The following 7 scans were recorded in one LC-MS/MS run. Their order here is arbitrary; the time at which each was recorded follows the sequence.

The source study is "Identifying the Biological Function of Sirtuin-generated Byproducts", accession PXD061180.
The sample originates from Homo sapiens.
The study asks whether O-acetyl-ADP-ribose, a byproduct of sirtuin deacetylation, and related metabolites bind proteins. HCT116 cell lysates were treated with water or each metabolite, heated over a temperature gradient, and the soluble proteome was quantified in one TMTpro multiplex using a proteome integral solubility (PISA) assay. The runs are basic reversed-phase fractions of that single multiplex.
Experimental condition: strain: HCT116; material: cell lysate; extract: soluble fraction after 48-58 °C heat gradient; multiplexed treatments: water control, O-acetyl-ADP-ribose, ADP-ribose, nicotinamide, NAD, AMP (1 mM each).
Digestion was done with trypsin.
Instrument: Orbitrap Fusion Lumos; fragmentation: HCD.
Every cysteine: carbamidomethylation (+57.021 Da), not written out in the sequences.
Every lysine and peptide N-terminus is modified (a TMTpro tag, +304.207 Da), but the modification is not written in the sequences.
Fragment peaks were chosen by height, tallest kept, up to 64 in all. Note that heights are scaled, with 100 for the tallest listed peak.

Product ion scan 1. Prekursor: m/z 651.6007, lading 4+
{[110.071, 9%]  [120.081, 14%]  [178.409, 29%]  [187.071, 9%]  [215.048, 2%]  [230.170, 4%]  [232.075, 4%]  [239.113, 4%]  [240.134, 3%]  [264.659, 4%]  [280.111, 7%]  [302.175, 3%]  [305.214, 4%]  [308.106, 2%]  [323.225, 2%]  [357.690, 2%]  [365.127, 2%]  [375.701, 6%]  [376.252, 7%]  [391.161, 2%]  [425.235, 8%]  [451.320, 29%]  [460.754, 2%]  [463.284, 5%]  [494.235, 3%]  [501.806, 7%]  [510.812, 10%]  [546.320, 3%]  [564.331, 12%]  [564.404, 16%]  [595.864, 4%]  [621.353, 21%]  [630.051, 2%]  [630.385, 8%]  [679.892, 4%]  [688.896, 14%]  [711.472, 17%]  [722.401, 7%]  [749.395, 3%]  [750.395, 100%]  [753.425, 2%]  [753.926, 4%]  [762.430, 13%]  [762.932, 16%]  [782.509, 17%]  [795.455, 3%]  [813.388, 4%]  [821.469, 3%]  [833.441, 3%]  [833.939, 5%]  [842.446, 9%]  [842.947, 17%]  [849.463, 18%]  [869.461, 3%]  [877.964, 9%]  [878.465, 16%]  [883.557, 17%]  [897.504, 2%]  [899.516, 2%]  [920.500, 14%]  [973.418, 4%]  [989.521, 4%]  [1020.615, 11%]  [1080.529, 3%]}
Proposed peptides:
#1 ASTGEVACFGEGIHTAFLK - near certain
Peak identities: 110.071 imm H, 120.081 imm F, 187.071 int GE, 232.075 int AC, 239.113 int HT, 280.111 int CF-CO, 305.214 whole tag, 308.106 int CF, 365.127 int CFG, 376.252 b1, 391.161 int FGEG, 451.320 y1, 463.284 b2, 501.806 y6-H2O 2+, 510.812 y6 2+, 546.320 b3-H2O, 564.331 b3, 564.404 y2, 595.864 y8 2+, 621.353 b4, 679.892 y10-H2O 2+, 688.896 y10 2+, 711.472 y3, 722.401 a5, 750.395 b5, 753.425 y11-H2O 2+, 753.926 y11-H2O 2+ iso1, 762.430 y11 2+, 762.932 y11 2+ iso1, 782.509 y4, 821.469 a6, 833.441 y12-H2O 2+, 833.939 y12-NH3 2+, 842.446 y12 2+, 842.947 y12 2+ iso1, 849.463 b6, 877.964 y13 2+, 878.465 y13 2+ iso1, 883.557 y5, 920.500 b7, 1020.615 y6, 1080.529 b8
RT (min): 69.3

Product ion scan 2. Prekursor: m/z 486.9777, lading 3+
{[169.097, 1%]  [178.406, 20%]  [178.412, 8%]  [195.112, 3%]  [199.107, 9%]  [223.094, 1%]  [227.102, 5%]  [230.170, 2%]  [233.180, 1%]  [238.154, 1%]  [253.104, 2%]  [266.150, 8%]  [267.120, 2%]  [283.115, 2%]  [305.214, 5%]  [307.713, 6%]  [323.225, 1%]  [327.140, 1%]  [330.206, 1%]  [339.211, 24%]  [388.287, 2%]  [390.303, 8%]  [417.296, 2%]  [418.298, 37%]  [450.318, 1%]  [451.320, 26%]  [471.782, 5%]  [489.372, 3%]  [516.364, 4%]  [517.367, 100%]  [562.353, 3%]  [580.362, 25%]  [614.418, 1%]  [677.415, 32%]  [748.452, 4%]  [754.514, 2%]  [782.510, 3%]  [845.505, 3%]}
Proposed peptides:
#1 IVPPAPEK - near certain
Peak identities: 169.097 int PA, 195.112 int PP, 199.107 int PE-CO, 227.102 int PE, 266.150 int PPA, 305.214 whole tag, 330.206 y3-H2O 2+, 339.211 y3 2+, 390.303 a1, 418.298 b1, 451.320 y1, 471.782 y6 2+, 489.372 a2, 517.367 b2, 562.353 y2-H2O, 580.362 y2, 614.418 b3, 677.415 y3, 748.452 y4, 754.514 a5, 782.510 b5, 845.505 y5
RT (min): 32.2

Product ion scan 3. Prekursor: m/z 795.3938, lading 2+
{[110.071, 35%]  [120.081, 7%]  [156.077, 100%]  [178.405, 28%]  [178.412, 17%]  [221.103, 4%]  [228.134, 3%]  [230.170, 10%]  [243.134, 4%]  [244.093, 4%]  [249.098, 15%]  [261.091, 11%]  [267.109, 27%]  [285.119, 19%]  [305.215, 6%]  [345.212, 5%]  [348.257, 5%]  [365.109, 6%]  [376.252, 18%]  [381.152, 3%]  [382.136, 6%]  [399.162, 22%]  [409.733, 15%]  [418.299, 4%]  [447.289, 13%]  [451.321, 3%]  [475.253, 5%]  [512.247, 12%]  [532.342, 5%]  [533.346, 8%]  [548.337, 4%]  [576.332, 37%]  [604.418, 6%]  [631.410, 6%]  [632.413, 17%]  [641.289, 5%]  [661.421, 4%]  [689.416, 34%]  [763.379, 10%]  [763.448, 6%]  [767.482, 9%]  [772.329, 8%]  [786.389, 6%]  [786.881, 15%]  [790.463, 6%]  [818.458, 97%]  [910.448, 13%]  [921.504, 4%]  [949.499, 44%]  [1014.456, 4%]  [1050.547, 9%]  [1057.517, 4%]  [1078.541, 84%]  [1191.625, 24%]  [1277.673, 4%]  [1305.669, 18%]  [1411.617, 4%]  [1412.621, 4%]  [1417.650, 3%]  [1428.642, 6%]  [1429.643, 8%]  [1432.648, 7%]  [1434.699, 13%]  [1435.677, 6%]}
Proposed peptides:
#1 AAELEMELNEH - near certain
Peak identities: 110.071 imm H, 156.077 y1, 228.134 int LN, 243.134 int EL, 244.093 int NE, 261.091 int EM, 267.109 y2-H2O, 285.119 y2, 305.215 whole tag, 348.257 a1, 376.252 b1, 381.152 y3-H2O, 382.136 y3-NH3, 399.162 y3, 447.289 b2, 512.247 y4, 548.337 a3, 576.332 b3, 641.289 y5, 661.421 a4, 689.416 b4, 772.329 y6, 786.389 p-H2O 2+, 786.881 p-NH3 2+, 790.463 a5, 818.458 b5, 921.504 a6, 949.499 b6, 1014.456 y8, 1050.547 a7, 1078.541 b7, 1191.625 b8, 1277.673 a9, 1305.669 b9, 1434.699 b10
RT (min): 37.3

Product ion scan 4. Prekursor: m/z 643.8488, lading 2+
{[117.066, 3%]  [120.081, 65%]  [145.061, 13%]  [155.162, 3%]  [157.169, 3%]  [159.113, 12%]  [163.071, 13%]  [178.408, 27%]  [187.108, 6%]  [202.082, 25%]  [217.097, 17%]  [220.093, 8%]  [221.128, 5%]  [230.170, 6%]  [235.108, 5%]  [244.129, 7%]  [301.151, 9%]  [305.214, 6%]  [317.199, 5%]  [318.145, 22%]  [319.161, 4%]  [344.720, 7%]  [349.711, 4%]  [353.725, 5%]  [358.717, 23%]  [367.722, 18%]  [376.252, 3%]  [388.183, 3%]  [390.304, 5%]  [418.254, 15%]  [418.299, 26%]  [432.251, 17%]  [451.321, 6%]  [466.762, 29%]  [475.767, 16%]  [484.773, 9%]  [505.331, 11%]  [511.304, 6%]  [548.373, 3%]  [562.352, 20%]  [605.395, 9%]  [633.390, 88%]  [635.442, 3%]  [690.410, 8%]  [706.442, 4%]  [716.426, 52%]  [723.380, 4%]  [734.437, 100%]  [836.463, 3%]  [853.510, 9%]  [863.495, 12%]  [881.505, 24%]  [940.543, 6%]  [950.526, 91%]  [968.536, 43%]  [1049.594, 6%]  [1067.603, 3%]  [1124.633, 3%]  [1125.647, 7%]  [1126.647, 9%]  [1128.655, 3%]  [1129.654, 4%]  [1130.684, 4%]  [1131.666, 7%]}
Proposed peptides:
#1 ISGATFSVGSG - near certain
Peak identities: 120.081 imm F, 145.061 y2-H2O, 159.113 int SV-CO, 163.071 y2, 187.108 int SV, 202.082 y3-H2O, 217.097 int FS-H2O, 220.093 y3, 235.108 int FS, 244.129 int SVG, 301.151 y4-H2O, 305.214 whole tag, 319.161 y4, 388.183 y5-H2O, 390.304 a1, 418.299 b1, 505.331 b2, 562.352 b3, 605.395 a4, 633.390 b4, 706.442 a5, 716.426 b5-H2O, 734.437 b5, 853.510 a6, 863.495 b6-H2O, 881.505 b6, 940.543 a7, 950.526 b7-H2O, 968.536 b7, 1049.594 b8-H2O, 1067.603 b8, 1124.633 b9
RT (min): 42.4

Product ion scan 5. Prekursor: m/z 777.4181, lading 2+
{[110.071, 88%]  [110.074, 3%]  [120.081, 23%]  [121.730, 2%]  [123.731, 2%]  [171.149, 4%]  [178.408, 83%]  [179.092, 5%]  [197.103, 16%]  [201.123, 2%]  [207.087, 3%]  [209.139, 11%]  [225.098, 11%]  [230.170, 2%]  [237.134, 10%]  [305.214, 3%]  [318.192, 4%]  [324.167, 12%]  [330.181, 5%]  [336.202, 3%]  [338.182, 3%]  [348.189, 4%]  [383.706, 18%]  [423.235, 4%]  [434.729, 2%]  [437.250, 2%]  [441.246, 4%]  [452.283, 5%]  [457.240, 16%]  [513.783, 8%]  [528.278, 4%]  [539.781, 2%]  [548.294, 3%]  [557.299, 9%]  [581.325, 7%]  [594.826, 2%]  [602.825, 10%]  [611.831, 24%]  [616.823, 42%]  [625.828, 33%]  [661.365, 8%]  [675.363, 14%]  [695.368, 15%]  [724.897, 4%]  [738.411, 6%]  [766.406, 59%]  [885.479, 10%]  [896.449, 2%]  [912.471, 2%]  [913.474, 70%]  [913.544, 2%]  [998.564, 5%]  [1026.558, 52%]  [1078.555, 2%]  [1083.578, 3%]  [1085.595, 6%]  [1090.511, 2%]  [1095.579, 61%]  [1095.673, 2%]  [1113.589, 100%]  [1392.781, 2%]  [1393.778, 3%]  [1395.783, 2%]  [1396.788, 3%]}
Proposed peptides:
#1 FENAFLSHVVS - near certain
Peak identities: 110.071 imm H, 120.081 imm F, 197.103 int SH-CO, 201.123 int LS, 207.087 int SH-H2O, 209.139 int HV-CO, 225.098 int SH, 237.134 int HV, 305.214 whole tag, 324.167 int SHV, 330.181 int FLS-H2O, 336.202 int HVV, 338.182 int LSH, 348.189 int FLS, 423.235 y4-H2O, 437.250 int LSHV, 441.246 y4, 452.283 b1, 528.278 y5, 581.325 b2, 616.823 b8-H2O 2+, 625.828 b8 2+, 675.363 b9 2+, 695.368 b3, 724.897 b10 2+, 738.411 a4, 766.406 b4, 885.479 a5, 896.449 b5-NH3, 913.474 b5, 998.564 a6, 1026.558 b6, 1085.595 a7, 1095.579 b7-H2O, 1113.589 b7
RT (min): 75.3

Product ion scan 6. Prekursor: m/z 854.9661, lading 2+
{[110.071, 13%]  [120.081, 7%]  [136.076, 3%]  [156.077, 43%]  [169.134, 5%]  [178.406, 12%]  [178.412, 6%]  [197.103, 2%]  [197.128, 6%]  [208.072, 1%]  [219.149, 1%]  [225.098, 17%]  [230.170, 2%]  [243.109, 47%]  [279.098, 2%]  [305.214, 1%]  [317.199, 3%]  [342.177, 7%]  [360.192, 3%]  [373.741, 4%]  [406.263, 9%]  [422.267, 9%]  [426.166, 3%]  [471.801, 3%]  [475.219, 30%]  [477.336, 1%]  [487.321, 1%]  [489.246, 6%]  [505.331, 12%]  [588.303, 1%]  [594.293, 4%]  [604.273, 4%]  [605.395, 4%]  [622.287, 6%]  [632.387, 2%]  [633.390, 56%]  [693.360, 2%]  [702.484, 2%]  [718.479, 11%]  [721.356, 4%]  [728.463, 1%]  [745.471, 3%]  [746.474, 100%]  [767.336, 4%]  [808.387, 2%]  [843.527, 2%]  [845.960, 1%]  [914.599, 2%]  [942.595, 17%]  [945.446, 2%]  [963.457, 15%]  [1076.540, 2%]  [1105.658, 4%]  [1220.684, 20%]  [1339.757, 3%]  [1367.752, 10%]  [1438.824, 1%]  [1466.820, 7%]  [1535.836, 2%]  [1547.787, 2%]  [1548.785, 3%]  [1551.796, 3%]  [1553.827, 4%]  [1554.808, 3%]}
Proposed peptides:
#1 TVQIPVYDFVSH - near certain
Peak identities: 110.071 imm H, 120.081 imm F, 136.076 imm Y, 156.077 y1, 169.134 int PV-CO, 197.128 int PV, 225.098 y2-H2O, 243.109 y2, 279.098 int YD, 305.214 whole tag, 342.177 y3, 360.192 int PVY, 406.263 b1, 426.166 int YDF, 475.219 int PVYD, 477.336 a2, 487.321 b2-H2O, 489.246 y4, 505.331 b2, 594.293 y10-NH3 2+, 604.273 y5, 605.395 a3, 622.287 int PVYDF, 633.390 b3, 718.479 a4, 721.356 int PVYDFV, 728.463 b4-H2O, 746.474 b4, 767.336 y6, 843.527 b5, 845.960 p-H2O 2+, 914.599 a6, 942.595 b6, 945.446 y8-H2O, 963.457 y8, 1076.540 y9, 1105.658 b7, 1220.684 b8, 1339.757 a9, 1367.752 b9, 1438.824 a10, 1466.820 b10, 1535.836 b11-H2O
RT (min): 77.3

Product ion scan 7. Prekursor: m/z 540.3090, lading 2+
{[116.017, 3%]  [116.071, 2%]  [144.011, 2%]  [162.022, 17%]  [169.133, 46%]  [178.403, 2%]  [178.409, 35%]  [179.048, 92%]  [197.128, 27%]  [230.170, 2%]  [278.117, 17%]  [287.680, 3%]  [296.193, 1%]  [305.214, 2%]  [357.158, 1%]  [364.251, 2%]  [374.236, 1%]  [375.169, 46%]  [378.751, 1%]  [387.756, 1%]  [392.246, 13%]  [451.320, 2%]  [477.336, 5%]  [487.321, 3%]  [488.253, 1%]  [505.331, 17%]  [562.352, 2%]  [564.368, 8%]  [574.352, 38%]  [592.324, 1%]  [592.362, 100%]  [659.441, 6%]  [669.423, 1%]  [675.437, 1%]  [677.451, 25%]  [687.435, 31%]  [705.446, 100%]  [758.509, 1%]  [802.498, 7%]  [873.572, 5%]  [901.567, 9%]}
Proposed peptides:
#1 SLSLPVC - near certain
Peak identities: 169.133 int PV-CO, 179.048 y1, 197.128 int PV, 278.117 y2, 305.214 whole tag, 357.158 y3-H2O, 364.251 a1, 375.169 y3, 392.246 b1, 477.336 a2, 487.321 b2-H2O, 488.253 y4, 505.331 b2, 564.368 a3, 574.352 b3-H2O, 592.362 b3, 677.451 a4, 687.435 b4-H2O, 705.446 b4, 802.498 b5, 873.572 a6, 901.567 b6
RT (min): 54.0